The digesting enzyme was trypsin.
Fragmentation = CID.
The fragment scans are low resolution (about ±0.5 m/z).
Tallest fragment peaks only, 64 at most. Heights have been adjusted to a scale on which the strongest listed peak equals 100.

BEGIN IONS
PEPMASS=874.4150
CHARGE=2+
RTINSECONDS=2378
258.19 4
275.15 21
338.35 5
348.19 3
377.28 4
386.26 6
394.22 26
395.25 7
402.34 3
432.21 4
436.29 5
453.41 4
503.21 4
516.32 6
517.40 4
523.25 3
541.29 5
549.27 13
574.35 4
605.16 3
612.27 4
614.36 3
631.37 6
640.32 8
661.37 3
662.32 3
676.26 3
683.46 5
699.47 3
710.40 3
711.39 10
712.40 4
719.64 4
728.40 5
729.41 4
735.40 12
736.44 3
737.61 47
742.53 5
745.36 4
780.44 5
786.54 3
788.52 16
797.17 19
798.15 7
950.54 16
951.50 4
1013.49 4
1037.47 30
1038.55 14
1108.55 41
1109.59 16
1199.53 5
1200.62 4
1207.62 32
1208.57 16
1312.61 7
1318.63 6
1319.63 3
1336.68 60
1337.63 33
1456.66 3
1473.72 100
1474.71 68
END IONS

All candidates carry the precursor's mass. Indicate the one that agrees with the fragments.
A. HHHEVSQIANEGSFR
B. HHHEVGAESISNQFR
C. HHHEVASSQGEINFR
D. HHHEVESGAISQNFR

Option C. Series b and y, matched ions: 9 for A, 9 for B, 19 for C and 11 for D.

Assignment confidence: confident
Interpreted peaks:
b2: 275.15
b3-H2O: 394.22
b3-H2O iso1: 395.25
y7++: 432.21
y3: 436.29
b4-H2O: 523.25
b4: 541.29
y4: 549.27
a5: 612.27
b5: 640.32
y5-NH3: 661.37
a6: 683.46
b6: 711.39
b6 iso1: 712.40
y6: 735.40
y6 iso1: 736.44
y13++: 737.61
b7-H2O: 780.44
y14-H2O++: 797.17
y8: 950.54
y8 iso1: 951.50
b9: 1013.49
y9: 1037.47
y9 iso1: 1038.55
y10: 1108.55
y10 iso1: 1109.59
b11: 1199.53
b11 iso1: 1200.62
y11: 1207.62
y11 iso1: 1208.57
b12: 1312.61
y12-H2O: 1318.63
y12: 1336.68
y12 iso1: 1337.63
y13-NH3: 1456.66
y13: 1473.72
y13 iso1: 1474.71